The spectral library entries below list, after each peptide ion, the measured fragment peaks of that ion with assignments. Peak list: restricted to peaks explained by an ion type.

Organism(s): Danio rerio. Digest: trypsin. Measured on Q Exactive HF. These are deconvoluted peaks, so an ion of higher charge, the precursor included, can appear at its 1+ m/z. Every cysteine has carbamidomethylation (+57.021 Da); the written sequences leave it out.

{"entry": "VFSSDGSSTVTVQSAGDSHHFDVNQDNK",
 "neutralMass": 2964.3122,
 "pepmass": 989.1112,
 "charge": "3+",
 "mzs": [219.150,235.108,244.094,247.145,261.157,316.168,334.177,376.185,437.172,504.240,536.240,618.286,717.357,719.318,832.378,835.868,850.364,891.377,899.901,979.452,1091.509,1116.511,1340.606,1351.109,1512.652,1583.683,1584.700,1670.731,1781.772,1798.799,1897.845,1981.886,1998.895,2097.958,2199.020,2268.039,2286.054,2373.091,2412.079,2430.096,2545.124,2632.161,2702.187,2719.188],
 "intensities": [77,8,5,41,25,3,13,7,4,4,5,15,20,3,18,6,5,11,7,18,3,23,14,6,16,4,4,19,9,5,25,15,88,23,33,10,33,24,4,62,22,33,19,100],
 "assignment": ["a2","internal-FS","internal-QD","b2","y2","b3-H2O","b3","y3","internal-FSSD","y4","b5","y5","y6","y12-H2O 2+","y7","y15 2+","b9-H2O","y16-NH3 2+","y16 2+","y8","y20-NH3 2+","y9","y11","y26-H2O 2+","y13","y14","y14 M+1","y15","y16-NH3","y16","y17","y18-NH3","y18","y19","y20","y21-H2O","y21","y22","y23-H2O","y23","y24","y25","y26-NH3","y26"]}
How sure: very high

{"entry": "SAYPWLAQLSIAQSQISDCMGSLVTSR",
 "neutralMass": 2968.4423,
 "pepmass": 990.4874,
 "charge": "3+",
 "mzs": [262.153,332.161,363.199,389.183,462.266,468.262,575.352,596.323,662.385,718.359,719.408,850.431,1010.472,1125.496,1212.535,1325.619,1540.681],
 "intensities": [3,30,21,100,8,4,6,5,4,8,26,29,15,19,74,27,6],
 "assignment": ["y2","internal-AYP","y3","internal-MGSL","y4","internal-PWLA","y5","internal-PWLAQ","y6","b6","y7","y8","y9","y10","y11","y12","y14"]}
How sure: very high

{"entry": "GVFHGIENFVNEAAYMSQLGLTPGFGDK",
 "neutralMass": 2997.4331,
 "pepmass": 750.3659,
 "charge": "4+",
 "mzs": [104.053,110.072,120.081,129.103,130.086,136.076,143.081,143.118,147.113,171.113,197.128,214.119,215.140,216.098,225.124,226.083,242.148,243.133,244.093,299.173,310.655,315.131,319.159,474.199,498.247,501.251,523.251,602.300,611.331,620.303,672.329,721.352,740.380,854.410,891.456,973.489,1001.487,1004.531,1100.550],
 "intensities": [6,9,67,16,3,34,3,7,9,3,6,5,3,7,3,8,3,3,19,5,3,11,3,10,3,6,9,8,8,100,7,35,6,41,56,10,27,16,10],
 "assignment": ["imm M","imm H","imm F","a2","y1-NH3","imm Y","internal-AA","internal-GI-CO","y1","internal-GI","internal-LT-H2O","internal-VN","internal-LT","internal-SQ","internal-IE-H2O","internal-EN-H2O","internal-QL","internal-IE","internal-EN","internal-QLG","y6 2+","internal-NEA","y3","internal-PGFGD","b5","b9 2+","y5","y6-H2O","b6","y6","b12 2+","y7","b7","b8","y9","a9","b9","y10","b10"]}
How sure: very high

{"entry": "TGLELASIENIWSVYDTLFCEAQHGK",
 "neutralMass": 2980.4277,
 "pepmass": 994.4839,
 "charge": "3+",
 "mzs": [215.139,228.134,243.134,244.093,254.148,272.161,300.157,341.191,357.177,383.192,401.202,514.292,540.290,585.321,669.330,829.355,976.427,977.448,1089.536,1141.595,1190.566,1234.585,1305.594,1468.649,1567.717,1654.750,1840.865,2397.111],
 "intensities": [14,15,13,9,9,24,9,11,16,14,36,11,20,11,13,19,31,23,13,13,46,33,43,100,28,59,31,21],
 "assignment": ["internal-TL","internal-NI","internal-LE","internal-EN","b3-H2O","b3","internal-GLE","y3","internal-IEN","b4-H2O","b4","b5","y5","b6","y6","y7","y8","y16 2+","y9","b11","y10","y21 2+","y11","y12","y13","y14","y15","y20"]}
How sure: very high